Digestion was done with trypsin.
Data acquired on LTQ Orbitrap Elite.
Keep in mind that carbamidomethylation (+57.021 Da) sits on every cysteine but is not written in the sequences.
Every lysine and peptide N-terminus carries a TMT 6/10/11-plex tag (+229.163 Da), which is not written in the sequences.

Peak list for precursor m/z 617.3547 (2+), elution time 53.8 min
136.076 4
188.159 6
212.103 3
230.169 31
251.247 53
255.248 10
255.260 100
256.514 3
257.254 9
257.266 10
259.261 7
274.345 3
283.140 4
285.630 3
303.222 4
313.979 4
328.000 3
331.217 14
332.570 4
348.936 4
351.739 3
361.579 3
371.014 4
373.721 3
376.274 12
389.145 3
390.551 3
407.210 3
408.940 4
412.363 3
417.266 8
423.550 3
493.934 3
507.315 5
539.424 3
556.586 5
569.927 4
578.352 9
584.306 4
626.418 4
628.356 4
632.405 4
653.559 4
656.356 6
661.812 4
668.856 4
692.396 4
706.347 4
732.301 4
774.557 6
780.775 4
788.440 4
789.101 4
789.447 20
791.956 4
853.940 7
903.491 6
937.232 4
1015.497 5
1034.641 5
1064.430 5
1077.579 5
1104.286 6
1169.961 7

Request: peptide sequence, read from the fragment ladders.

From precursor m/z 617.3547 and charge 2+, the neutral mass comes to 1232.695 Da.

y ions: C-terminus first, starting mass water plus a proton (19.018):
y1 376.274: +357.256 = K(+229.16)
y2 507.315: +131.041 = M
y3 578.352: +71.037 = A
y4 692.396: +114.044 = N
y5 789.447: +97.051 = P
y6 903.491: +114.044 = N
Last y ion to MH+: 330.21 = T with the terminal +229.16

b series, read from the N-terminus, beginning at a proton (1.007):
b1 331.217: +330.210 = T with the terminal +229.16
b(n) 656.356: +325.139 = a gap, not read here
From the last b ion to the whole peptide (MH+, less water): 559.34 = a gap, not read here

The matched peptide is TNPNAMK, calculated mass 1232.695 Da.

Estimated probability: 99%
Fragment assignments:
* 230.169 = whole tag
* 303.222 = a_1
* 331.217 = b_1
* 376.274 = y_1
* 417.266 = a_2
* 507.315 = y_2
* 578.352 = y_3
* 628.356 = a_4
* 656.356 = b_4
* 692.396 = y_4
* 789.447 = y_5
* 903.491 = y_6